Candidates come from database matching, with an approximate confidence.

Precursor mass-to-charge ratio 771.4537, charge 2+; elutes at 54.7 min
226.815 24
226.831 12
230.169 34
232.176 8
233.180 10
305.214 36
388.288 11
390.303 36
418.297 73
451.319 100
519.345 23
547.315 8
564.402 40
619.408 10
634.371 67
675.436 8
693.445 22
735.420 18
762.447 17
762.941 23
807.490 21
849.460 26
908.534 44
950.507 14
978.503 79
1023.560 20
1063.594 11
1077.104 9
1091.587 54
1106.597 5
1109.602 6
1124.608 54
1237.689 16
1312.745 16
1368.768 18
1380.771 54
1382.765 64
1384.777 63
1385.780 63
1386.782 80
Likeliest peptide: (+304.21)-ITDTNEIK(+304.21)
Match probability: 99%
Precursor error: -1.9 ppm; Bonds covered: 7 of 7; Neutral mass: 1540.893 Da; Stretches of unproven order: none
Annotated peaks: 305.214: tag ion, 390.303: a1, 418.297: b1, 451.319: y1, 519.345: b2, 564.402: y2, 634.371: b3, 675.436: y3-H2O, 693.445: y3, 735.420: b4, 762.447: prec-H2O++, 762.941: prec-NH3++, 807.490: y4, 849.460: b5, 908.534: y5, 950.507: a6, 978.503: b6, 1023.560: y6, 1063.594: a7, 1091.587: b7, 1106.597: y7-H2O, 1124.608: y7

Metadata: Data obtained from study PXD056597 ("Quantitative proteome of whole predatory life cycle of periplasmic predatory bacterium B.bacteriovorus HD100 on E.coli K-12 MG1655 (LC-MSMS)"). Species sampled: Bdellovibrio bacteriovorus HD100. The sample: strain: HD100 and K-12 MG1655; material: cell pellet; genotype: wild type; medium: Ca/HEPES buffer. Cleavage enzyme: trypsin. Mass spectrometer: Orbitrap Fusion Lumos.